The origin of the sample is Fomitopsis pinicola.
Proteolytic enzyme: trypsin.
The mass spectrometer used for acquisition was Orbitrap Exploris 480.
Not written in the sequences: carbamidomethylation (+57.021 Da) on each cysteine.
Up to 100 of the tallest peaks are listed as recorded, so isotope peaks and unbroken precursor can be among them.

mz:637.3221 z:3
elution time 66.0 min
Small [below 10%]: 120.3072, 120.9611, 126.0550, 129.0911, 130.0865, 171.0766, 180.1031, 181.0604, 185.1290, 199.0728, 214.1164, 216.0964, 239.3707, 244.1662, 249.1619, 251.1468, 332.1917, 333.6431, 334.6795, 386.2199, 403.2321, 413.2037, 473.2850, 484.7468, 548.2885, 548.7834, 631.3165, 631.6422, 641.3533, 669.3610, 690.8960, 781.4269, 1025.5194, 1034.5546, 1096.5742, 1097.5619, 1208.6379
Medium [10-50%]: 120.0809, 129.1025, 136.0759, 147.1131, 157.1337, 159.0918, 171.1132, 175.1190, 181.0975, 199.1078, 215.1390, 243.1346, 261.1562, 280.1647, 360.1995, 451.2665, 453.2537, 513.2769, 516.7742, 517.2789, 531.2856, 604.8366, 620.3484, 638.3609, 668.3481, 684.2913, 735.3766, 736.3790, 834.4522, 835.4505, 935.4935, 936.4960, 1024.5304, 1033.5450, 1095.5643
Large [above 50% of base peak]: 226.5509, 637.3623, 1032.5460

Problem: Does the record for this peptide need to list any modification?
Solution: No, none.

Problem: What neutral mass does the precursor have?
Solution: 1908.944 Da, from (m/z − 1.00728) × 3.

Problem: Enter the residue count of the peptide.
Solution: 19 amino acid residues.

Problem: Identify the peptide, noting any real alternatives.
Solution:
#1 QSENATALAGWLHQAAGGK (confidence 99%)

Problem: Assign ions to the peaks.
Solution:
  129.1025 y1-H2O
  130.0865 y1-NH3
  147.1131 y1
  159.0918 Imm-W
  199.0728 b2-NH3
  216.0964 b2
  261.1562 y3
  332.1917 y4
  334.6795 y7++
  403.2321 y5
  531.2856 y6
  548.2885 y11++
  604.8366 y12++
  631.3165 precursor-H2O+++
  631.6422 precursor-NH3+++
  668.3481 y7
  684.2913 b7-H2O
  781.4269 y8
  1024.5304 y10
  1095.5643 y11
  1096.5742 y11 iso1
  1208.6379 y12
Apparently also in the isolation window: IEPTVDFLANR (2+, m/z 637.84): y1 175.1190, b2 243.1346, y3 360.1995, y4 473.2850, y5 620.3484, y6 735.3766, y8 935.4935, y9 1032.5460